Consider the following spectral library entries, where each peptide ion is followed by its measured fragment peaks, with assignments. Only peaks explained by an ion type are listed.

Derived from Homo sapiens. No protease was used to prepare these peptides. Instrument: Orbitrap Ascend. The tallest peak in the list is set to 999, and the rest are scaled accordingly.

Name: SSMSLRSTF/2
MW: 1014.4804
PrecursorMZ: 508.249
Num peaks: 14
120.081 183 immonium F
147.076 113 a_2
166.087 75 y_1
175.072 71 b_2
288.102 53 b_3-H2O
499.243 44 precursor-H2O++
510.268 106 y_4
623.352 208 y_5
692.372 572 y_6-H2O
710.384 999 y_6
749.369 46 b_7
823.416 65 y_7-H2O
841.426 721 y_7
850.414 57 b_8
Chance of being right: 0.99

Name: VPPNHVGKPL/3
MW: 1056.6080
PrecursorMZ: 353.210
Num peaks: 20
110.071 156 immonium H
132.102 68 y_1
169.134 75 a_2
197.129 77 b_2
229.155 999 y_2
325.703 63 y_6++
349.162 156 int. PNH
382.724 82 y_7++
414.271 106 y_4
422.249 94 int. HVGK
422.741 94 y_8-NH3++
446.215 126 int. PPNH
448.230 97 int. PNHV
479.779 151 y_9++
545.284 134 b_5
602.304 53 int. PPNHVG
633.348 80 int. PNHVGK
650.400 93 y_6
861.493 528 y_8
958.547 245 y_9
Chance of being right: 0.99

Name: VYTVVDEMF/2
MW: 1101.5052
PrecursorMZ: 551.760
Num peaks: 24
120.081 999 immonium F
136.076 223 immonium Y
166.086 467 y_1
201.124 29 int. TV
215.103 30 int. VD
217.082 40 int. DE-CO
235.144 117 a_2
245.077 93 int. DE
263.140 59 b_2
297.126 92 y_2
344.146 59 int. VDE
346.177 136 b_3-H2O
364.187 61 b_3
376.118 46 int. DEM
445.245 105 b_4-H2O
463.255 63 b_4
475.186 39 int. VDEM
544.314 33 b_5-H2O
562.326 34 b_5
659.338 32 b_6-H2O
677.350 52 b_6
788.383 90 b_7-H2O
806.398 44 b_7
919.419 40 b_8-H2O
Chance of being right: 0.99